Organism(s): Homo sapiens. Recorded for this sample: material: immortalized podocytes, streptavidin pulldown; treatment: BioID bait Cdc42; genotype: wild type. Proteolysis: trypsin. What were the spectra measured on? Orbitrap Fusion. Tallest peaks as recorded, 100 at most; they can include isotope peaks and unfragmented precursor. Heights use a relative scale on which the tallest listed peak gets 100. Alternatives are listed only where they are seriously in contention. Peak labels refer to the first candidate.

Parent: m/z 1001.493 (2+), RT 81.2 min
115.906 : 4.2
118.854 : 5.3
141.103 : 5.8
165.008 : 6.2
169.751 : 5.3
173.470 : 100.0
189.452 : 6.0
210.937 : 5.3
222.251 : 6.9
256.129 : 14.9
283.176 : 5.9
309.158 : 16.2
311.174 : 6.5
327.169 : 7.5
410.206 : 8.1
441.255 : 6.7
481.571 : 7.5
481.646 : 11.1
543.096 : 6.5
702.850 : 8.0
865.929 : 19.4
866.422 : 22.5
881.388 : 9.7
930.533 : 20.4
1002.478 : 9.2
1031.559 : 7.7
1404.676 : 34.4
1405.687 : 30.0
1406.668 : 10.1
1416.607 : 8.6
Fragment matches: y9 (930.53) | y10 (1031.56) | y13 (1404.68) | y13(2+) (702.85) | y17(2+) (865.93) | int PAS (256.13) | int PVN (311.17) | int PASA (327.17) | y13+i (1405.69)
Proposed sequence: AVTPASAPDC(cm)TPVNSATTLK
Certainty: 0.60
Alternatives: something unlisted (confidence 0.40)